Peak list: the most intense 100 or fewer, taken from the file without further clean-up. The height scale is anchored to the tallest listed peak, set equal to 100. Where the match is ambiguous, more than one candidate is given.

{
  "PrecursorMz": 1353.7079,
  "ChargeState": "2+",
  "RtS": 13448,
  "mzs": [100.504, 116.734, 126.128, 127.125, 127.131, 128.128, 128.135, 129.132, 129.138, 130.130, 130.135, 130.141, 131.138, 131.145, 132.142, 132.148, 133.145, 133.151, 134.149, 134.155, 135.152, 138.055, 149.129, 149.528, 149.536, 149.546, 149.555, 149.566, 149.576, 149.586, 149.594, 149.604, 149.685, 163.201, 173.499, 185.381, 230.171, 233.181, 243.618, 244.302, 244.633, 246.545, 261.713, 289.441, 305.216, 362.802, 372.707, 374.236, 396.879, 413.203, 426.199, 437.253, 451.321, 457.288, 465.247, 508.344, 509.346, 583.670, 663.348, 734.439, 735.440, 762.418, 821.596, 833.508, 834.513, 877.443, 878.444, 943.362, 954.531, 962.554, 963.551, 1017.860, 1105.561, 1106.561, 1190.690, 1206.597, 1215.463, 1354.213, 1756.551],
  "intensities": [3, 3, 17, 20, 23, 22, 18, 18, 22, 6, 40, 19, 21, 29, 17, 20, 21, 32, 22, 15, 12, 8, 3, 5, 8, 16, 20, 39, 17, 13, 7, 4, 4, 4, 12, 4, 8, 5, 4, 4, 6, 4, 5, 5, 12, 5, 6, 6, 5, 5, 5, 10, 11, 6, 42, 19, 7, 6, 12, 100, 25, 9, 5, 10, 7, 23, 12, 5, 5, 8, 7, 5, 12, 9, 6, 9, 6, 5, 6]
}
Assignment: [+304.2071]-C[+57.0215]PTVDIDTPDVNIEVPEGK[+304.2071]
Confidence: secure
Could also be: none found
Monoisotopic mass: 2705.4079 Da
Mass error: -2.5 ppm
Matched intensity: 72%
Bonds covered: 11 of 18
Protein: AHNAK nucleoprotein (Ahnak, E9Q616)
Protein positions: 4201-4219
Species: Mus musculus
Neutral mass: 2705.401 Da
Assigned peaks:
451.321,y1
508.344,y2
734.439,y4
833.508,y5
962.554,y6
465.247,b1
663.348,b3
762.418,b4
877.443,b5
1105.561,b7
1206.597,b8
437.253,a1
413.203,int PTVD
426.199,int PDVN
305.216,intact tag
126.128,reporter
127.125,reporter
127.131,reporter
128.128,reporter
128.135,reporter
129.132,reporter
129.138,reporter
130.130,reporter
130.135,reporter
130.141,reporter
131.138,reporter
131.145,reporter
132.142,reporter
132.148,reporter
133.145,reporter
133.151,reporter
134.149,reporter
134.155,reporter
135.152,reporter
509.346,y2 isotope
735.440,y4 isotope
834.513,y5 isotope
878.444,b5 isotope
963.551,y6 isotope
1106.561,b7 isotope

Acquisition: Biological source: Mus musculus. Digest: trypsin. The spectra come from Orbitrap Fusion, and fragmentation was by HCD.